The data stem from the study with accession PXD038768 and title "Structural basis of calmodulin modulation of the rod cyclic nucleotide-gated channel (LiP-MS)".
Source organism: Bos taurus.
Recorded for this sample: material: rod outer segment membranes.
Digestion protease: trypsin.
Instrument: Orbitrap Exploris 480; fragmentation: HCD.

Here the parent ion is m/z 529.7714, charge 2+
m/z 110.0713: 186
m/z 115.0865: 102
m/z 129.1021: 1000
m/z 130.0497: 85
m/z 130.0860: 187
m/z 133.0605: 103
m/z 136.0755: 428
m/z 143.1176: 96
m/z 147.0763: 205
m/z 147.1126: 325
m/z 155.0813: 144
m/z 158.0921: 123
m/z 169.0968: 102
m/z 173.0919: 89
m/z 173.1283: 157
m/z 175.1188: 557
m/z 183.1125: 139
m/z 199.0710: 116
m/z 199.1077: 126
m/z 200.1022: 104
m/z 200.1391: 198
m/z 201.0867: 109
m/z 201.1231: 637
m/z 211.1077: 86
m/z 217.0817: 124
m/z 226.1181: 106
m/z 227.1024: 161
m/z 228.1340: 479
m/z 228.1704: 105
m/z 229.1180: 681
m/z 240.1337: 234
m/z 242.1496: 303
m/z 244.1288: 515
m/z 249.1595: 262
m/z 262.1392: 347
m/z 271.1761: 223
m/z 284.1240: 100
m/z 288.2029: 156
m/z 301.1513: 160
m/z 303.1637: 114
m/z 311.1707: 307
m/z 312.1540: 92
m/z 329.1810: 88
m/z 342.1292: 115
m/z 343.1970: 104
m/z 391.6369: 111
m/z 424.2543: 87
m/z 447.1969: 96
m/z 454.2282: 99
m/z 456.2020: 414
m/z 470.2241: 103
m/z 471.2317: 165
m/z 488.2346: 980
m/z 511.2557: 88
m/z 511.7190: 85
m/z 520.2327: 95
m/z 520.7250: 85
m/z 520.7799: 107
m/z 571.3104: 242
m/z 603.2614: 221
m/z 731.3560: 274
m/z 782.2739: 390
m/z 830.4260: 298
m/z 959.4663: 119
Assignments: y1 147.1126, y2 262.1392, y4 488.2346, y5 603.2614, y6 731.3560, y7 830.4260, y8 959.4663, b2 229.1180, b5 571.3104, y1-H2O 129.1021, y1-NH3 130.0860, y2-H2O 244.1288, y4-H2O 470.2241, y8-H2O 2+ 471.2317, b2-H2O 211.1077, a2 201.1231, int. DPE 342.1292, int. VKD 343.1970
Putative IDs: {"VEVKDPEDK": "almost certain, 99%"}
Mods: none
Molecular formula: C45H75N11O18
Theoretical neutral mass: 1057.5292 Da
Matched intensity: 45%
Source protein: Transmembrane emp24 domain-containing protein 9 (TMED9, Q3T133)
Location: 87-95
Organism: Bos taurus
Specificity: one end was not made by the enzyme
Residues whose order the peaks leave open: P6-E7